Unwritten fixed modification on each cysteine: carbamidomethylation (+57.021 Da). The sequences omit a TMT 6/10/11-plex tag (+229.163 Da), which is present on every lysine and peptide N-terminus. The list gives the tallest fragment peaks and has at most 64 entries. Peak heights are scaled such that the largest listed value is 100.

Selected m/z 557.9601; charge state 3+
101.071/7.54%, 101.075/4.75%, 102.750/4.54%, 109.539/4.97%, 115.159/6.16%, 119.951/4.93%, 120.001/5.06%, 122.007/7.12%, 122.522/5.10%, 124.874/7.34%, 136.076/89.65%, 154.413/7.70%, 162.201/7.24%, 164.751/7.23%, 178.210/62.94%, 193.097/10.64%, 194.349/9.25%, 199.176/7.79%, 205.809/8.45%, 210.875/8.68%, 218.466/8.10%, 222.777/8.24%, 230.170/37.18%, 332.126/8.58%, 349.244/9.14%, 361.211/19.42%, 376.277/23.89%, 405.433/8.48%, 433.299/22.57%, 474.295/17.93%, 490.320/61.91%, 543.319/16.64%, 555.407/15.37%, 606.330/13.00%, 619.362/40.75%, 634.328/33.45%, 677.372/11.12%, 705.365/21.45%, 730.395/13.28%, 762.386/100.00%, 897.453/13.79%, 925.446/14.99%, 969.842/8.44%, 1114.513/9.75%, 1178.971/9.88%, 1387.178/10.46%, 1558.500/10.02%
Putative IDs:
- MLCAGYQEGGK, probability 99%
Modifications: only the fixed ones; Formula: C66[13C]8H120N16[15N]2O21S2; Calculated mass: 1670.8526 Da; Share of listed intensity explained: 64%; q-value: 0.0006; Protein: Coagulation factor XI (F11, A0ABI7X5B0); Position in protein: 558-568; Organism: Felis catus; Order taken from the database: none
Fragment annotation: 101.07 [imm(Q)], 136.08 [imm(Y)], 230.17 [intact tag], 361.21 [b1], 376.28 [y1], 433.30 [y2], 474.30 [b2], 490.32 [y3], 606.33 [a3], 619.36 [y4], 634.33 [b3], 677.37 [a4], 705.37 [b4], 730.40 [y5-NH3], 762.39 [b5], 897.45 [a6], 925.45 [b6]

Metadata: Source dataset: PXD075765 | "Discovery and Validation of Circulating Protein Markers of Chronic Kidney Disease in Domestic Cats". Source organism: Felis catus. Automated serum protein digestion on a liquid handler; nano RP-LC (C18, 50 cm, 180 min) on Orbitrap Fusion Lumos, positive DDA with HCD; cohort 2 used Vanquish Neo and FAIMS Pro (CV -45/-60/-75 V). Proteins were proteolysed with trypsin. Spectrometer: Orbitrap Fusion Lumos.